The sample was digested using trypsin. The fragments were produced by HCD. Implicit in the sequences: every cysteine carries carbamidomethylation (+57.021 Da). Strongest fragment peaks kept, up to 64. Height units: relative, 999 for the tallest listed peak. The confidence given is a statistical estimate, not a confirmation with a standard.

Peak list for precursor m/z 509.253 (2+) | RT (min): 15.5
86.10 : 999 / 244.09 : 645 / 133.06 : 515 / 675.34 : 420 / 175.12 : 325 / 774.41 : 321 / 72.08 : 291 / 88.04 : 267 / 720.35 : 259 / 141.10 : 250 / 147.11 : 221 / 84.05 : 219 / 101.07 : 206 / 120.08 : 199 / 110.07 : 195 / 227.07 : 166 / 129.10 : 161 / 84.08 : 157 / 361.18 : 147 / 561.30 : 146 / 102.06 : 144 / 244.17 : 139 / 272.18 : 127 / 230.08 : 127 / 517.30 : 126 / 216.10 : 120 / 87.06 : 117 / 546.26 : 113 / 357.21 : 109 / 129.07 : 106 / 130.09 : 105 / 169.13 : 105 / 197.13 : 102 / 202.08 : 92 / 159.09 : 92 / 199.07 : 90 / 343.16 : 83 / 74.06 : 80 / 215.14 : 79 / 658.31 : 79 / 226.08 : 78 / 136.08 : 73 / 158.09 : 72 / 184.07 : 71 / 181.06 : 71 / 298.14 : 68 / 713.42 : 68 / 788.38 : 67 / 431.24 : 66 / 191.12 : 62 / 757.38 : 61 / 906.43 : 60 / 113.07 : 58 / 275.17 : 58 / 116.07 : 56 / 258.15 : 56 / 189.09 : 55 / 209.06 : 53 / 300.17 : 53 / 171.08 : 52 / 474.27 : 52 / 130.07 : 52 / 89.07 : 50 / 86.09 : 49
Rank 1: DQVNSIADR, 99%
Chemical formula: C40H68N14O17 | Calculated monoisotopic mass: 1016.4887 Da | Share of listed intensity explained: 51%
Peak labels: {"imm. L/I": 86.10, "b2": 244.09, "y6": 675.34, "y1": 175.12, "y7": 774.41, "imm. V": 72.08, "a1": 88.04, "imm. Q-NH3": 84.05, "imm. Q": 101.07, "b2-NH3": 227.07, "y3": 361.18, "y5": 561.30, "a2": 216.10, "imm. N": 87.06, "internal NS": 202.08, "b3": 343.16, "y6-NH3": 658.31, "b2-H2O": 226.08, "y1-NH3": 158.09, "internal NS-H2O": 184.07, "y7-NH3": 757.38, "y4": 474.27}